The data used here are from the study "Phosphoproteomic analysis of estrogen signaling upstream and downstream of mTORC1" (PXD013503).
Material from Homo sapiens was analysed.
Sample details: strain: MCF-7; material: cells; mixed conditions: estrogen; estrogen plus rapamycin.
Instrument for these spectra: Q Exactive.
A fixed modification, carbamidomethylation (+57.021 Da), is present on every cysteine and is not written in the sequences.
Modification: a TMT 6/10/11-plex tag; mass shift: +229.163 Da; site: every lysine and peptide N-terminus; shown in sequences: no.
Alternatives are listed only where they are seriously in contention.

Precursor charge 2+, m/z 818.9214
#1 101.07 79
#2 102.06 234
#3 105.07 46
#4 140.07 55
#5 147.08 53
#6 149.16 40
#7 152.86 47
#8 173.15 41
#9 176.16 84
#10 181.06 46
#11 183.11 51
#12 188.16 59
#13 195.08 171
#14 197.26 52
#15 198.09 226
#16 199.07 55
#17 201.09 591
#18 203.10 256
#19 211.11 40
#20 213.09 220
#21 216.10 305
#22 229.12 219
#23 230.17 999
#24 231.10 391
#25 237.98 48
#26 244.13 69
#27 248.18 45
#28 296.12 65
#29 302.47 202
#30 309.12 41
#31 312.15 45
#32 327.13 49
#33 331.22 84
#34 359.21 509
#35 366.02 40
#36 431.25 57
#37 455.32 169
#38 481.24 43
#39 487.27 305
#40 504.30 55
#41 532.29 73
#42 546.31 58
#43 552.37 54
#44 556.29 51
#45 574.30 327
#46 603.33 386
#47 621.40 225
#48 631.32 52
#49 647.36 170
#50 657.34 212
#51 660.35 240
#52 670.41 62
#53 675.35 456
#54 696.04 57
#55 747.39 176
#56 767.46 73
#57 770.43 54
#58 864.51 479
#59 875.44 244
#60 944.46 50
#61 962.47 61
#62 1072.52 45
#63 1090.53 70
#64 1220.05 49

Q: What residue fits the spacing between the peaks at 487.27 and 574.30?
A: The peaks are 87.03 apart, matching serine (S) with residue mass 87.03.

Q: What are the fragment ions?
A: [(147.08, "y1"), (244.13, "y2"), (359.21, "b1"), (487.27, "b2"), (574.30, "b3"), (675.35, "b4"), (670.41, "y4-H3PO4"), (767.46, "y5-H3PO4"), (864.51, "y6-H3PO4"), (556.29, "b3-H2O"), (657.34, "b4-H2O"), (331.22, "a1"), (546.31, "a3"), (647.36, "a4"), (552.37, "PPK internal"), (101.07, "immonium Q"), (102.06, "immonium E"), (230.17, "intact tag")]

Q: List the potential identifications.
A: EQSTPPKS(+79.97)PQ
Confidence in the match: 99%

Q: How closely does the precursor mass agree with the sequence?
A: The calculated m/z comes out at 818.9210, for an error of +0.5 ppm.

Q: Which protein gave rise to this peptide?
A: La-related protein 4B (LARP4B, Q92615), residues 729 to 738.

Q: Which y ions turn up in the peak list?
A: y1 and y2.